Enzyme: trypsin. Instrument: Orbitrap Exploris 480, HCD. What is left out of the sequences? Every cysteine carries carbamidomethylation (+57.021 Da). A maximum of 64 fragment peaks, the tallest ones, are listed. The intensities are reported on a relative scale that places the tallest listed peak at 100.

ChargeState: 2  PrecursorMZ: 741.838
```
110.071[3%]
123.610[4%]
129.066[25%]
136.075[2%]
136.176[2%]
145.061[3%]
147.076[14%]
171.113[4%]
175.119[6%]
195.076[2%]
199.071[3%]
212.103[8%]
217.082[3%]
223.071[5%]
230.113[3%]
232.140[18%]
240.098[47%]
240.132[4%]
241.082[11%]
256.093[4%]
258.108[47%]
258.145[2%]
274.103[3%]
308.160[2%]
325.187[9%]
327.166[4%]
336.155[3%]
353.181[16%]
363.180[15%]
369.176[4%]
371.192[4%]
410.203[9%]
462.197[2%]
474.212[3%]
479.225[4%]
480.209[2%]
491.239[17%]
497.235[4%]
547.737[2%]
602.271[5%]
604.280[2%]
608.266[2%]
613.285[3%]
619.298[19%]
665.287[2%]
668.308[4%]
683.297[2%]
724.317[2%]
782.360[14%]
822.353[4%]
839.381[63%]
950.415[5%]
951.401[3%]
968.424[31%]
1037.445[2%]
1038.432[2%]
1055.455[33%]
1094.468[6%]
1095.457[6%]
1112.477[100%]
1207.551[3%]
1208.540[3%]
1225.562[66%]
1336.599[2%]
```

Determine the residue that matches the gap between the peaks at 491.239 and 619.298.
A difference of 128.059 is observed; it matches glutamine (Q), residue mass 128.059.

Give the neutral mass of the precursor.
Result 1481.661 Da; calc: (m/z − 1.00728) × 2.

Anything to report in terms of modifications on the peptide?
No modification to report.

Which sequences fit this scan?
* EQLGSEGYQQMGR (very strong)

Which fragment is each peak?
136.08,imm. Y
145.06,internal GS
171.11,internal LG
175.12,y1
199.07,internal SE-H2O
217.08,internal SE
230.11,a2
232.14,y2
240.10,b2-H2O
240.13,internal LGS-H2O
241.08,b2-NH3
256.09,internal GSE-H2O
258.11,b2
258.15,internal LGS
274.10,internal GSE
353.18,b3-H2O
363.18,y3
371.19,b3
410.20,b4-H2O
474.21,y4-NH3
491.24,y4
497.24,b5-H2O
547.74,y10-H2O²⁺
602.27,y5-NH3
604.28,y11-H2O²⁺
613.29,y11²⁺
619.30,y5
668.31,y12-H2O²⁺
683.30,b7-H2O
782.36,y6
822.35,y7-NH3
839.38,y7
950.42,y8-H2O
951.40,y8-NH3
968.42,y8
1037.45,y9-H2O
1038.43,y9-NH3
1055.46,y9
1094.47,y10-H2O
1095.46,y10-NH3
1112.48,y10
1207.55,y11-H2O
1208.54,y11-NH3
1225.56,y11
1336.60,y12-NH3

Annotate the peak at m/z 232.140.
m/z 232.140 = y2; the last 2 residues (GR), charge 1+.

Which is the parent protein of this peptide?
BnaCnng27950D protein (BnaCnng27950D, O65725, Brassica napus), residues 49 to 61.